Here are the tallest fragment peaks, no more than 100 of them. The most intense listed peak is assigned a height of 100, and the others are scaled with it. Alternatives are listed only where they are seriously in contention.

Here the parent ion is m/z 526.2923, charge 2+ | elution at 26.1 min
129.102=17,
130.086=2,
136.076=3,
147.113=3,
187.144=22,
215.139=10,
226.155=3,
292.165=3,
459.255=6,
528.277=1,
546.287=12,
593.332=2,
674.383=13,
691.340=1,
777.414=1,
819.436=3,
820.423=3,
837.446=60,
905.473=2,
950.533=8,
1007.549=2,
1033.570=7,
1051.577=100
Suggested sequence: TLYKSPSQK
Confidence in the match: confident, 99%
Intensity explained: 95%; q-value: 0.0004; Source protein: DNA repair protein RAD51 homolog 3 (RAD51C, O43502); Location: 325-333; Organism: Homo sapiens; Observed mass: 1050.570 Da
Fragment ions:
y1-H2O 129.102
y1-NH3 130.086
Y immonium 136.076
y1 147.113
a2 187.144
b2 215.139
internal YK 292.165
y4 459.255
y5-H2O 528.277
y5 546.287
b5 593.332
y6 674.383
b7 777.414
y7-H2O 819.436
y7-NH3 820.423
y7 837.446
b8 905.473
y8 950.533
prec 1051.577

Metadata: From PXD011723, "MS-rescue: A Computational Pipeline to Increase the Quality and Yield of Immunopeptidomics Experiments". Material from Homo sapiens was analysed. Digestion enzyme: none used. The measurements were made on Orbitrap Fusion Lumos.